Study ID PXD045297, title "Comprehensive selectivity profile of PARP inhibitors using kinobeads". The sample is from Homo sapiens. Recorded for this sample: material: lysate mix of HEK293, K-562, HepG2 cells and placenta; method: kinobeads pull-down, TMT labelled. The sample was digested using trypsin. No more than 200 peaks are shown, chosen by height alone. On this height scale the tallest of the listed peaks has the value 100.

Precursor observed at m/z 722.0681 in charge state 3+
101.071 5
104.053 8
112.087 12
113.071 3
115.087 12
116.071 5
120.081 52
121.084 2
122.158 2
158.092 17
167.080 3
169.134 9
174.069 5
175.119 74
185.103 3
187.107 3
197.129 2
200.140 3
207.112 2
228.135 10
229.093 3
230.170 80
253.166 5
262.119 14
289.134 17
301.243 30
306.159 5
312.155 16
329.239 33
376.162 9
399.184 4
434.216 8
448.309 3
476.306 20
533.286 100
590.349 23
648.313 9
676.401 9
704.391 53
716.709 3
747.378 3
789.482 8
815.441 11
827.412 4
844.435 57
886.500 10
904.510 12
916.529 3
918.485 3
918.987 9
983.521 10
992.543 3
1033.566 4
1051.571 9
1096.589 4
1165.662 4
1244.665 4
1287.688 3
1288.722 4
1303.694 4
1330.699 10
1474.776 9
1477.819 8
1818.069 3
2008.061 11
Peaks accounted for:
- y1, 175.119
- y2, 306.159
- y3, 434.216
- y4, 533.286
- y5, 648.313
- y6, 747.378
- y7, 844.435
- y15^2, 918.485
- b1, 329.239
- b2, 476.306
- b3, 590.349
- b4, 704.391
- b6, 904.510
- b7, 1051.571
- y1-NH3, 158.092
- y2-NH3, 289.134
- y7-NH3, 827.412
- y8-NH3, 983.521
- y9-NH3, 1096.589
- y11-NH3, 1330.699
- b6-H2O, 886.500
- b7-H2O, 1033.566
- a1, 301.243
- a2, 448.309
- a4, 676.401
- internal PV-CO, 169.134
- internal PV, 197.129
- internal NI-CO, 200.140
- internal NI, 228.135
- internal NN, 229.093
- internal FN, 262.119
- internal PVD, 312.155
- internal FNN, 376.162
- imm. Q, 101.071
- imm. M, 104.053
- imm. R-NH3, 112.087
- imm. F, 120.081
- tag ion, 230.170
- imm. F+i, 121.084
Ranked matches:
1. (tmt)-VFNNISFLRPVDVQMR (firm)
Monoisotopic mass: 2163.1826 Da; Mass error: -0.0 ppm; Intensity explained: 85%; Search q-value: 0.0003; Order taken from the database: I5-S6, L8-R9